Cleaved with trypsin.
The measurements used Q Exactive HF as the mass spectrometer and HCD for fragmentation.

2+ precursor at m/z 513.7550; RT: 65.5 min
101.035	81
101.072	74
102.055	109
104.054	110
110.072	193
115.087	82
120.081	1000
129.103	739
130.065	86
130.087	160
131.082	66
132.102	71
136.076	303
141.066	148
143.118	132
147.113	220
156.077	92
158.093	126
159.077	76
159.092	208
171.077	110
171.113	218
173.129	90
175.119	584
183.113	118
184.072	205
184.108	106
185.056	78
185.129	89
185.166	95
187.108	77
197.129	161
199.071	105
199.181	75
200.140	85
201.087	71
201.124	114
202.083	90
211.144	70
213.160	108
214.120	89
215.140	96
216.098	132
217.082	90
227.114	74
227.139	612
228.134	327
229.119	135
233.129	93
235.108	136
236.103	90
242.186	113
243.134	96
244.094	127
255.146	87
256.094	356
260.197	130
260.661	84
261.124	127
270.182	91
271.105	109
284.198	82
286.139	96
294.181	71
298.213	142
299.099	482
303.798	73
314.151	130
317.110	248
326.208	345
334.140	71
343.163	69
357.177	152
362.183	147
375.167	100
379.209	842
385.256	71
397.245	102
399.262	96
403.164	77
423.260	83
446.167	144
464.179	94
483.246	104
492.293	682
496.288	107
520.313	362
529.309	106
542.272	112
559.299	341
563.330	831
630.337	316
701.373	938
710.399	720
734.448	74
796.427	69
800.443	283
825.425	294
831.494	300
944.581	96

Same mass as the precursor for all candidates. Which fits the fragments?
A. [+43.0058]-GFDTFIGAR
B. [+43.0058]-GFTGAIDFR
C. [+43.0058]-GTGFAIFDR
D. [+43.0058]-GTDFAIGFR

D; [+43.0058]-GTDFAIGFR. b and y ions that find a matching peak: 4 for A, 2 for B, 4 for C and 10 for D.

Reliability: 90%
Peak labels: y(1) = 175.119, y(3) = 379.209, y(4) = 492.293, y(5) = 563.330, y(6) = 710.399, y(7) = 825.425, b(1) = 101.035, b(2) = 202.083, b(3) = 317.110, b(4) = 464.179, y(1)-NH3 = 158.093, y(3)-NH3 = 362.183, b(2)-H2O = 184.072, b(3)-H2O = 299.099, b(4)-H2O = 446.167, internal DFA = 334.140, F immonium = 120.081